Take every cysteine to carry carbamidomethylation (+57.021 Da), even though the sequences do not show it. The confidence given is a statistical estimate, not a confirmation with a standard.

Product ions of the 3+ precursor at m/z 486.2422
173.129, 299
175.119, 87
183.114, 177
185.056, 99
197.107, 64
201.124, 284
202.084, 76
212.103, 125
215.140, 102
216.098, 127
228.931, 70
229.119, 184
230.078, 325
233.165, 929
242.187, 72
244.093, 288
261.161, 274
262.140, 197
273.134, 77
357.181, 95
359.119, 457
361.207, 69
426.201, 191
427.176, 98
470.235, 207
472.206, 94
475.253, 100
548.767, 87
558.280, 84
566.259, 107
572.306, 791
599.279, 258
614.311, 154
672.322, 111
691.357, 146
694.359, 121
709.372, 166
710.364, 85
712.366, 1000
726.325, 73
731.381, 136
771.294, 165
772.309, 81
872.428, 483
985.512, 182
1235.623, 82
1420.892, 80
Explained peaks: y2 at 262.140 | y3 at 361.207 | y4 at 475.253 | y5 at 572.306 | y6 at 709.372 | y7 at 872.428 | y8 at 985.512 | y11^2 at 672.322 | b2 at 229.119 | b4 at 472.206 | y6-18 at 691.357 | a2 at 201.124 | internal-NEI at 357.181 | internal-DNE at 359.119 | internal-PNVD at 426.201
Potential peptides: {"IDNEIYHPNVDK": "99%"}
Modifications: none | Precursor mass error: +3.7 ppm | Matched intensity: 37% | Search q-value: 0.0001 | Stretches of unproven order: N3-E4, D11-K12

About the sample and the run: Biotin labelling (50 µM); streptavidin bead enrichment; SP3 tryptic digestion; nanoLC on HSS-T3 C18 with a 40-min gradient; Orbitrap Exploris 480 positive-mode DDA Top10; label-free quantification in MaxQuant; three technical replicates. The sample: organism: Plasmodium falciparum; strain: NF54; extract: streptavidin pull-down of biotinylated proteins; method: nanoLC-MS/MS Orbitrap Exploris 480 DDA positive mode. The peptides result from digestion with trypsin. Dissociation method: HCD.